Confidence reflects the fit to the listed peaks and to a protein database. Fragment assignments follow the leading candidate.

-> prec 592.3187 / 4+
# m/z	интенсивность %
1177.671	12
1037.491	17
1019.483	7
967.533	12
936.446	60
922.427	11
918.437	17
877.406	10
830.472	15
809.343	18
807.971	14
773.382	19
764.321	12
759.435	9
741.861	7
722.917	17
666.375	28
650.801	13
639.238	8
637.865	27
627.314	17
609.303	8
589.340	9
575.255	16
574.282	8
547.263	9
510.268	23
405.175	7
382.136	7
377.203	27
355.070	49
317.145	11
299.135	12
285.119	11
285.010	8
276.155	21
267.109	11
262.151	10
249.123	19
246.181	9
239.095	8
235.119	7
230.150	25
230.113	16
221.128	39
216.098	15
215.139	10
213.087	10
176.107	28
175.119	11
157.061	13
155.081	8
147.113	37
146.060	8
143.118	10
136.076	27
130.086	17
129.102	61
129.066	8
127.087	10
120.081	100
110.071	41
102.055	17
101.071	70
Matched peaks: 147.113 = y1 +K, 246.181 = y2 +V, 759.435 = y7, 830.472 = y8 +A, 967.533 = y9 +H, 1177.671 = y11 +PI, 589.340 = y11++, 637.865 = y12++ +P, 666.375 = y13++ +G, 722.917 = y14++ +L, 807.971 = y16++ +GI, 129.066 = b1 +(cam)-A, 639.238 = b5, 809.343 = b7 +LG, 405.175 = b7++, 922.427 = b8 +I, 129.102 = y1-H2O, 130.086 = y1-NH3, 101.071 = a1, 230.113 = a2, 382.136 = DEH internal, 102.055 = imm(E), 110.071 = imm(H)
Peptide call: (cam)-AEDEHLGILGPPIHANVGDKVK, probability 0.50 or AEDEH(cam)LGILGPPIHANVGDKVK, probability 0.25 or AE(cam)DEHLGILGPPIHANVGDKVK, probability 0.05 or AEDE(cam)HLGILGPPIHANVGDKVK, probability 0.05
Protein match: Ceruloplasmin (Cp, Q61147); Residues: 795-816; Protein's organism: Mus musculus

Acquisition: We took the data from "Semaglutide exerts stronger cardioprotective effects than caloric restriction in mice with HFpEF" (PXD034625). The material is from Mus musculus. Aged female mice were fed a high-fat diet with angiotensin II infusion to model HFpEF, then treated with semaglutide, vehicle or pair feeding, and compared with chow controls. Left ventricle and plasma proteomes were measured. Experimental condition: material: blood plasma. The peptides result from digestion with trypsin. The peptide ions were fragmented by HCD.